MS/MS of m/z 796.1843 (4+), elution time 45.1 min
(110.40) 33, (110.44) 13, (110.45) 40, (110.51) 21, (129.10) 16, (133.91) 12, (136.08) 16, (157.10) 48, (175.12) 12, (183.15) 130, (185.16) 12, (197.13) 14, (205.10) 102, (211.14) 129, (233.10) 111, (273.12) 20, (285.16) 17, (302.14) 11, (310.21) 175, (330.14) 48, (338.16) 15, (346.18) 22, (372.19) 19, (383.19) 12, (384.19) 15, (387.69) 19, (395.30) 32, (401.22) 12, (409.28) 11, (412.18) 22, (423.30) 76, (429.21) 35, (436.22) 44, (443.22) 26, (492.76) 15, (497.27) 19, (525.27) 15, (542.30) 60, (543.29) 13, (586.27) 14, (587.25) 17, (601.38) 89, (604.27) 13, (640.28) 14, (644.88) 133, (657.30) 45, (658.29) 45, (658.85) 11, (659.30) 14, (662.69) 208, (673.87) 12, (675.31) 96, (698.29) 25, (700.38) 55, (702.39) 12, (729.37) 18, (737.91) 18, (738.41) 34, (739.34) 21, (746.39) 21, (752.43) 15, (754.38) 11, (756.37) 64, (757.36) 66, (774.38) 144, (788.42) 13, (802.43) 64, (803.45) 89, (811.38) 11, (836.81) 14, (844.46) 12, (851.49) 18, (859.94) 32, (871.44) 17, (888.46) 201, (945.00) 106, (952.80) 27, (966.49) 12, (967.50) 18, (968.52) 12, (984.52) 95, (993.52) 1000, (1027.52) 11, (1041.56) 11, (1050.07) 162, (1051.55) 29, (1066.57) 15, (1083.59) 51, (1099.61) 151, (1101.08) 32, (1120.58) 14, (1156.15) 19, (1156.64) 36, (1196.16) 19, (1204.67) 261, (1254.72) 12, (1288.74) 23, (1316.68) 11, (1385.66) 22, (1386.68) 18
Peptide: TMLGSNAVPIVLPIGDEADFRGIVDLAKNR
Estimated probability: 99%
Next best: none
Modifications: none
Precursor mass error: +3.6 ppm
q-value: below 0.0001
From protein: Elongation factor G (fusA, F0REZ0)
Location: 164-193
Organism: Cellulophaga lytica
Order not shown by the fragments: T1-M2, G4-N6, F20-D25, L26-N29
Fragment ions: 175.12 = y1; 183.15 = internal PI-CO; 197.13 = internal VP; 205.10 = a2; 211.14 = internal PI; 233.10 = b2; 273.12 = internal SNA; 285.16 = internal NAV; 310.21 = internal VPI; 330.14 = internal GSNA; 346.18 = b3; 372.19 = internal LGSN; 383.19 = internal PIGD; 409.28 = internal VPIV; 423.30 = internal PIVL; 586.27 = b6-H2O; 587.25 = b6-NH3; 601.38 = y5; 604.27 = b6; 644.88 = y11++; 657.30 = b7-H2O; 658.29 = b7-NH3; 662.69 = y18+++; 675.31 = b7; 700.38 = y19+++; 702.39 = y12++; 737.91 = y13++; 746.39 = a8; 756.37 = b8-H2O; 757.36 = b8-NH3; 774.38 = b8; 802.43 = y14++; 803.45 = y22+++; 859.94 = y15++; 888.46 = y16++; 945.00 = y17++; 967.50 = b10-NH3; 984.52 = b10; 993.52 = y18++; 1041.56 = y19-NH3++; 1050.07 = y19++; 1066.57 = b11-NH3; 1083.59 = b11; 1099.61 = y20++; 1156.15 = y21++; 1196.16 = y22-NH3++; 1204.67 = y22++

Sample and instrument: Organisms in this study: Cellulophaga lytica and Pseudosulfitobacter pseudonitzschiae. Sample details: material: cells from agar colonies; medium: RMAR agar (1.2% agar). Protease used: trypsin. For these measurements the instrument was Orbitrap Exploris 480 and fragmentation was done by HCD.